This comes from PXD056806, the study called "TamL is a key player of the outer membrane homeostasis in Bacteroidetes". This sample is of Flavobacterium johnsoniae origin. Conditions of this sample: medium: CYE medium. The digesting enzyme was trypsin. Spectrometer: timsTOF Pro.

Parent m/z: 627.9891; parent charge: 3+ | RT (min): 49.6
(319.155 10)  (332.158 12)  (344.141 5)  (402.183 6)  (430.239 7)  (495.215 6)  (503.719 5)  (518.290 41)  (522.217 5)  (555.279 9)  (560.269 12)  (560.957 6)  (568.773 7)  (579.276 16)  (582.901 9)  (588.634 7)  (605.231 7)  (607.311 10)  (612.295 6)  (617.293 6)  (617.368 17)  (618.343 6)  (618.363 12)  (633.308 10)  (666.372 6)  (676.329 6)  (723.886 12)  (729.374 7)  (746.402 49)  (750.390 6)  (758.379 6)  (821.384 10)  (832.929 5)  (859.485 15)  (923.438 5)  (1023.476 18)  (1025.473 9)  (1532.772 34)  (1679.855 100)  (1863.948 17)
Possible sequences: {"TTFSDKTNQIEVSLNGK": "90%"}
Molecular formula: C80H132N22O30; Monoisotopic mass: 1880.9480 Da; Mass error: -1.3 ppm; Share of listed intensity explained: 63%; Measured neutral mass: 1880.945 Da; Order not fixed by the main ion series: S4-Q9, S13-K17
Marked peaks:
(319.155 10)[?]  (332.158 12)[b3-H2O]  (344.141 5)[?]  (402.183 6)[?]  (430.239 7)[y8++]  (495.215 6)[?]  (503.719 5)[b9-NH3++]  (518.290 41)[y5]  (522.217 5)[?]  (555.279 9)[?]  (560.269 12)[b10-NH3++]  (560.957 6)[?]  (568.773 7)[b10++]  (579.276 16)[?]  (582.901 9)[?]  (588.634 7)[?]  (605.231 7)[?]  (607.311 10)[?]  (612.295 6)[?]  (617.293 6)[?]  (617.368 17)[y6]  (618.343 6)[?]  (618.363 12)[?]  (633.308 10)[b11++]  (666.372 6)[?]  (676.329 6)[?]  (723.886 12)[?]  (729.374 7)[y7-NH3]  (746.402 49)[y7]  (750.390 6)[?]  (758.379 6)[y14-NH3++]  (821.384 10)[?]  (832.929 5)[?]  (859.485 15)[y8]  (923.438 5)[?]  (1023.476 18)[b9]  (1025.473 9)[?]  (1532.772 34)[y14]  (1679.855 100)[y15]  (1863.948 17)[?]